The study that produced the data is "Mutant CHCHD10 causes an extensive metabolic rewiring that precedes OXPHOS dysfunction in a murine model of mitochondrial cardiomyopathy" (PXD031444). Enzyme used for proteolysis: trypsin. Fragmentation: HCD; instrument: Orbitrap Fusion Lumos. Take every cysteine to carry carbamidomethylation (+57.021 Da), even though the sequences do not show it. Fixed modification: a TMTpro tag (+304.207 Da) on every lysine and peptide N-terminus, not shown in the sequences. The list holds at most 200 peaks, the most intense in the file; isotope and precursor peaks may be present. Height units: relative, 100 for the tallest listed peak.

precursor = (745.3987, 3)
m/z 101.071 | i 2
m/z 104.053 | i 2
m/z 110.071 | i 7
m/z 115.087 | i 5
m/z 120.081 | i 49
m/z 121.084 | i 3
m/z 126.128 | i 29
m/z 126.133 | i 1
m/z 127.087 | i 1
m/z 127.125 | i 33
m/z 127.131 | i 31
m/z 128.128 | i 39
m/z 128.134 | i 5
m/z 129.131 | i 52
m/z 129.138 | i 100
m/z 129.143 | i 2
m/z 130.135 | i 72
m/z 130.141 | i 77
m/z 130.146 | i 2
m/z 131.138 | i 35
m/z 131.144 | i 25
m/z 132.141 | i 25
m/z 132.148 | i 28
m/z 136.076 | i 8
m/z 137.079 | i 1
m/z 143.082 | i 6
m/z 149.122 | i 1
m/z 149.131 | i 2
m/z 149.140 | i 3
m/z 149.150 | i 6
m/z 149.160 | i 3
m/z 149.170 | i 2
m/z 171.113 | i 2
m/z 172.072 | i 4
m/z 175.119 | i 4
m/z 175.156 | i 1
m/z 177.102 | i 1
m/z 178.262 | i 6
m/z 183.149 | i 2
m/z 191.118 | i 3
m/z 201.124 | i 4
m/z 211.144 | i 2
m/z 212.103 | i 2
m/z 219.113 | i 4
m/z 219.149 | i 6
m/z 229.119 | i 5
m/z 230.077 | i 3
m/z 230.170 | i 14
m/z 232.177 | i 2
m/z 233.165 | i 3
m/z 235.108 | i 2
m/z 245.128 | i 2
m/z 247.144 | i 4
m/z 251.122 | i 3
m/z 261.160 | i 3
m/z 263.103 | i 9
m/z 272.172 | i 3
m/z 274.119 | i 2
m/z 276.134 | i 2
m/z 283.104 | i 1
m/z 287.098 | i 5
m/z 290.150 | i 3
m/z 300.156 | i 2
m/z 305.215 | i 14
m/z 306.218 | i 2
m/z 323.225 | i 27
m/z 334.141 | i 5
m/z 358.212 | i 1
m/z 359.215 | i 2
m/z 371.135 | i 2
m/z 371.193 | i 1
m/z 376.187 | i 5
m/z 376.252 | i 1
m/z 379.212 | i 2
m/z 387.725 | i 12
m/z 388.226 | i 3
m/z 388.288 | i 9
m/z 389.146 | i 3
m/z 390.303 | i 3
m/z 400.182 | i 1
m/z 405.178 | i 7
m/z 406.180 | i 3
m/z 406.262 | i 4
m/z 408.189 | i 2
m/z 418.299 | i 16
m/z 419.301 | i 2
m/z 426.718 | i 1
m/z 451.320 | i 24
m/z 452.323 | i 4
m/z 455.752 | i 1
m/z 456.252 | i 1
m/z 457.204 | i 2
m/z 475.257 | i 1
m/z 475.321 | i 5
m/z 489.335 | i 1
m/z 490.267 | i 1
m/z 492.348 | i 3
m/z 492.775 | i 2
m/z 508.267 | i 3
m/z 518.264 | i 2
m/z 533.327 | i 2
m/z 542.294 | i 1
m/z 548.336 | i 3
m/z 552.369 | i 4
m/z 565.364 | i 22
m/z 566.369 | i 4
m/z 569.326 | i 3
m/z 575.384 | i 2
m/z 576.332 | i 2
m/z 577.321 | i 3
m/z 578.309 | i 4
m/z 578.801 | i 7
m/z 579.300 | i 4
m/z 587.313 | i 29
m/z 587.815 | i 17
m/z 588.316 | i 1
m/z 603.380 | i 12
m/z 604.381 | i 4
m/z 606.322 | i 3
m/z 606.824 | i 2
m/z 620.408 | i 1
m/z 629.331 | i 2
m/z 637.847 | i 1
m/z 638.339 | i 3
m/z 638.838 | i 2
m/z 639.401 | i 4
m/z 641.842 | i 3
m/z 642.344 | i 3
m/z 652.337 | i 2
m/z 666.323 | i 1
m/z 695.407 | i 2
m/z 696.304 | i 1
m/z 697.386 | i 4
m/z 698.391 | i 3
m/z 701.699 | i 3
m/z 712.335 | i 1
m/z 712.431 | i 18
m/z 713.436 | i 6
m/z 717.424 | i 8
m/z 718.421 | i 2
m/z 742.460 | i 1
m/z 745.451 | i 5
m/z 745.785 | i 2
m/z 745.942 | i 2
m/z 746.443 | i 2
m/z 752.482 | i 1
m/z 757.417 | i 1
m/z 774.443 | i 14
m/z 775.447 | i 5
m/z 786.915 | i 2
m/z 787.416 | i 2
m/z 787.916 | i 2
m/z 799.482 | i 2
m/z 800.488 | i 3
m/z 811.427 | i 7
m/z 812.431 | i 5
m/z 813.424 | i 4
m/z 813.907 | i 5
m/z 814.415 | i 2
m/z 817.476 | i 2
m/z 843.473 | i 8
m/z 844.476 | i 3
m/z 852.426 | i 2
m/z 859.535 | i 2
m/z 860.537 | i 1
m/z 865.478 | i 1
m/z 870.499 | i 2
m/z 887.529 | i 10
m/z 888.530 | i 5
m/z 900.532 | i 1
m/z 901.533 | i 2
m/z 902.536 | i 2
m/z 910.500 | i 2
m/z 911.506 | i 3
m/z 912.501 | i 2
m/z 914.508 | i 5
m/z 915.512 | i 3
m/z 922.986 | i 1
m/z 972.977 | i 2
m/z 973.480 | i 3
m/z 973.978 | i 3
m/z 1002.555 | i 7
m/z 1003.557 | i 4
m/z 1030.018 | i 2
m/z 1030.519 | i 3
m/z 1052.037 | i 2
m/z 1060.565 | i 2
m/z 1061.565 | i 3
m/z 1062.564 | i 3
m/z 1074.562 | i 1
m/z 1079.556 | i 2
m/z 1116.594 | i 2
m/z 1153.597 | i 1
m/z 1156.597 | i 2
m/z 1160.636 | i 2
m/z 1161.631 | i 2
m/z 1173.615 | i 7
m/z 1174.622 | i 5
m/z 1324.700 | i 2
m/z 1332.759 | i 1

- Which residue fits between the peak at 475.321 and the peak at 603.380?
  That is a gap of 128.059, so it matches glutamine (Q) (residue mass 128.059).

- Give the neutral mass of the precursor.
  (m/z − 1.00728) × 3 = 2233.174 Da.

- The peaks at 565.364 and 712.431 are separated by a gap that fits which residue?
  Spacing 147.067 -> phenylalanine (F), residue mass 147.068.

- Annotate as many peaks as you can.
  y1 +K = 451.32; y2 +N = 565.36; y3 +F = 712.43; y4 +M = 843.47; y5 +A = 914.51; b1 +L = 418.30; b2 +G = 475.32; b3 +Q = 603.38; b4 +N = 717.42; b5 +G = 774.44; b6 +L = 887.53; b7 +D = 1002.56; b8 +N = 1116.59; b9 +G = 1173.62; y2-17 = 548.34; y3-17 = 695.41; b5-17 = 757.42; b6-17 = 870.50; b9-17 = 1156.60; a1 = 390.30; a3 = 575.38; a6 = 859.54; internal-GFA = 276.13; internal-DNG = 287.10; internal-NGLD = 400.18; immonium Q = 101.07; immonium M = 104.05; immonium F = 120.08; tag ion = 305.22; reporter ion = 126.13; reporter ion = 126.13; reporter ion = 127.13; reporter ion = 127.13; reporter ion = 128.13; reporter ion = 128.13; reporter ion = 129.13; reporter ion = 129.14; reporter ion = 129.14; reporter ion = 130.14; reporter ion = 130.14; reporter ion = 130.15; reporter ion = 131.14; reporter ion = 131.14; reporter ion = 132.14; reporter ion = 132.15; immonium F+i = 121.08; tag ion+i = 306.22; b1+i = 419.30; y1+i = 452.32; y2+i = 566.37; b3+i = 604.38; y3+i = 713.44; b4+i = 718.42; b5+i = 775.45; y4+i = 844.48; a6+i = 860.54; b6+i = 888.53; y5+i = 915.51; b7+i = 1003.56; b9+i = 1174.62

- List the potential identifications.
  {"LGQNGLDNGFAMFNK": "99%"}

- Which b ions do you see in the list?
  b1, b2, b3, b4, b5, b6, b7, b8 and b9.